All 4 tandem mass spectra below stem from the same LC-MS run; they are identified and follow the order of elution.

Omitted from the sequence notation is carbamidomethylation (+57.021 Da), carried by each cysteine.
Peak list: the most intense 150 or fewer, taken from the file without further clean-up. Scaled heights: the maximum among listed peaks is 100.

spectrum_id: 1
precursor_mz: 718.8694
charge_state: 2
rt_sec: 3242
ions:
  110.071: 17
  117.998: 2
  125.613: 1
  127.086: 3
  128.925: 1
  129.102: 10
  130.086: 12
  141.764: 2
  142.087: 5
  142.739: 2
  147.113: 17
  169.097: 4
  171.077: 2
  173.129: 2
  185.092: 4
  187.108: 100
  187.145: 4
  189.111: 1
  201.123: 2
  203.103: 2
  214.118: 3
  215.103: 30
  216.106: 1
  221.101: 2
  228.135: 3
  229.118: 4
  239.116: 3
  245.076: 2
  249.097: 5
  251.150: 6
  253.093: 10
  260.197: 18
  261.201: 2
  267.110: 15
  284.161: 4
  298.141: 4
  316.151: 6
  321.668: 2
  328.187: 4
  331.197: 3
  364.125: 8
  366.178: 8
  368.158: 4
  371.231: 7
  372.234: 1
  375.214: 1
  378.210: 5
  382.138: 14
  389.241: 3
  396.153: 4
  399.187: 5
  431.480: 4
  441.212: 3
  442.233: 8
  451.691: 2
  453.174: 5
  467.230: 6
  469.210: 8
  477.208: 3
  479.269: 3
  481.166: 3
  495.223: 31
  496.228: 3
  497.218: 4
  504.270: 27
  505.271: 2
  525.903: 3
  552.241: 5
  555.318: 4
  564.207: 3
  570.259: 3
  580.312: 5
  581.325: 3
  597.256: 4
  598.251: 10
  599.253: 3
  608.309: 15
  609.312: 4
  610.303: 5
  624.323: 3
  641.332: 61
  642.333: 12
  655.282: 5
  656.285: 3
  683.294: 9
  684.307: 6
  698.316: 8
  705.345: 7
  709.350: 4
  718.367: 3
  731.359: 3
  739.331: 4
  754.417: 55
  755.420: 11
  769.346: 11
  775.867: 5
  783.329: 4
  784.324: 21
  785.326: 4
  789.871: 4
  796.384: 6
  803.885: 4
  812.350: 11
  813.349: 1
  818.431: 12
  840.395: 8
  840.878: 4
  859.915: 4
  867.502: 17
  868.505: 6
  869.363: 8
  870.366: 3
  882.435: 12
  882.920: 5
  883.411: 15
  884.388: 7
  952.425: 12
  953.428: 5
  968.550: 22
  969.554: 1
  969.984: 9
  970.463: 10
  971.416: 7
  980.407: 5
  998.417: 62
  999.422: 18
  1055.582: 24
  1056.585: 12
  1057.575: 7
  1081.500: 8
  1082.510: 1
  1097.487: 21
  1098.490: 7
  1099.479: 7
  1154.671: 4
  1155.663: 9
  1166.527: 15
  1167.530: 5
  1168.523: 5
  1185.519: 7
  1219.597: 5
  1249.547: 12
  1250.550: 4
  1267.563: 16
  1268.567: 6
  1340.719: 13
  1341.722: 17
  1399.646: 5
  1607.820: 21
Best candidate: LDVNIIATSDM[Oxidation]TK
Probability: 90%
Next best: none
Bonds covered: 8 of 12
Protein: Glycerol-3-phosphate dehydrogenase [NAD(P)+] (gpsA, P64190)
Peak annotations:
y1-H2O+: 129.102
y1-NH3+: 130.086
y1+: 147.113
a2+: 201.123
b2+: 229.118
b3+: 328.187
b4+: 442.233
b5+: 555.318
y5+: 597.256
y6+: 698.316
y7-CH4SO+: 705.345
y7+: 769.346
y8-CH4SO+: 818.431
y8+: 882.435
Probably mixed in: DVTTEHEGEVSTILHDEIK, 3+, precursor 718.02. Ions: b2+ 215.103, y2+ 260.197, b3+ 316.151, y3+ 389.241, y4+ 504.270, y5+ 641.332, y6+ 754.417, b7+ 812.350, y7+ 867.502, y8+ 968.550, b9+ 998.417, y9+ 1055.582, b10+ 1097.487, y12+ 1340.719

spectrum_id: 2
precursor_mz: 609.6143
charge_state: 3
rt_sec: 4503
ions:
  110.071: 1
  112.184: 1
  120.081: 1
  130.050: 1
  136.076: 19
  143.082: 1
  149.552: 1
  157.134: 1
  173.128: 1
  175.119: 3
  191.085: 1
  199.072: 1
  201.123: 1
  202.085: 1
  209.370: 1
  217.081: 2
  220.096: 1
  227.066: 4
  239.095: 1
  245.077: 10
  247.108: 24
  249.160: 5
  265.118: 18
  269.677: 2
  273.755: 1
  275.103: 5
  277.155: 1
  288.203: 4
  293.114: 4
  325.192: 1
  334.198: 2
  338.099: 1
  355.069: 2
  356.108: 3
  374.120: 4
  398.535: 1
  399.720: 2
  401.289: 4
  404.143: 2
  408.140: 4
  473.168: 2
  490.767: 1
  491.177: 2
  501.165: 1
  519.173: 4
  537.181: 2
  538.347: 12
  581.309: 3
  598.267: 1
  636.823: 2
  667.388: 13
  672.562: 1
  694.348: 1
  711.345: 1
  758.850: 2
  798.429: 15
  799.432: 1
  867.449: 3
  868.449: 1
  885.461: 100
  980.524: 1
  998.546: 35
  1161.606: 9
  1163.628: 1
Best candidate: EYEDEYISMEHILR
Probability: 99%
Next best: none
Bonds covered: 11 of 13
Protein: Chaperone protein ClpB (clpB, Q99VB5)
Peak annotations:
imm. H: 110.071
imm. Y: 136.076
int. IS-CO: 173.128
y1+: 175.119
int. IS: 201.123
int. ED-CO: 217.081
int. ED-H2O: 227.066
int. ED: 245.077
int. YI-CO: 249.160
a2+: 265.118
y4++: 269.677
b2-H2O+: 275.103
int. YI: 277.155
y2+: 288.203
b2+: 293.114
y5-H2O++: 325.192
y5++: 334.198
int. EDE-H2O: 356.108
int. EDE: 374.120
y6++: 399.720
y3+: 401.289
b3-H2O+: 404.143
int. YED: 408.140
y8-H2O++: 490.767
b4-H2O+: 519.173
b4+: 537.181
y4+: 538.347
y9++: 581.309
y10-H2O++: 636.823
y5+: 667.388
y12-H2O++: 758.850
y6+: 798.429
y6+ 13C: 799.432
y7-H2O+: 867.449
y7-H2O+ 13C: 868.449
y7+: 885.461
y8+: 998.546
y9+: 1161.606

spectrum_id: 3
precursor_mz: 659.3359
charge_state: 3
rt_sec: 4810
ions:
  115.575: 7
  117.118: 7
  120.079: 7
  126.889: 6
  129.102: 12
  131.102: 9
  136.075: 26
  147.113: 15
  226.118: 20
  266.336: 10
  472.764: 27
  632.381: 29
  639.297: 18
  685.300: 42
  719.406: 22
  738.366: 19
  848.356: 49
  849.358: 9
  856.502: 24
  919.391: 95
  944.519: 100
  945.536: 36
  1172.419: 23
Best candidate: VHDGEFYALPQSPQLFK
Probability: 90%
Next best: none
Bonds covered: 7 of 16
Protein: Aspartate--tRNA ligase (aspS, P67014)
Peak annotations:
imm. F: 120.079
y1-H2O+: 129.102
imm. Y: 136.075
y1+: 147.113
int. PQ: 226.118
y8++: 472.764
y5+: 632.381
b6+: 685.300
y6+: 719.406
b7+: 848.356
b7+ 13C: 849.358
b8+: 919.391
y8+: 944.519

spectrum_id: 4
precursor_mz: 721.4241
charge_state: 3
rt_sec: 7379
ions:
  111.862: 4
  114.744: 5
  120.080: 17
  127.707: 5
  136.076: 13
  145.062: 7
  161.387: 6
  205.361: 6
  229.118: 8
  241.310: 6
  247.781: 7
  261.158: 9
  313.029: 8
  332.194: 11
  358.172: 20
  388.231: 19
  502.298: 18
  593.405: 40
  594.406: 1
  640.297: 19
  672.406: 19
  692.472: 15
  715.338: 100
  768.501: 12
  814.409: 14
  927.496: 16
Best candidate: VPVIAIVIGEGGSGGALGIGIANK
Probability: 90%
Next best: none
Bonds covered: 6 of 23
Protein: Acetyl-coenzyme A carboxylase carboxyl transferase subunit alpha (accA, Q99TG3)
Peak annotations:
y2+: 261.158
y3+: 332.194
y5+: 502.298
b6+: 593.405
b6+ 13C: 594.406
y7+: 672.406
b7+: 692.472

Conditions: This sample is of Staphylococcus aureus origin. Proteolysis was carried out with trypsin. Run on Orbitrap Fusion Lumos.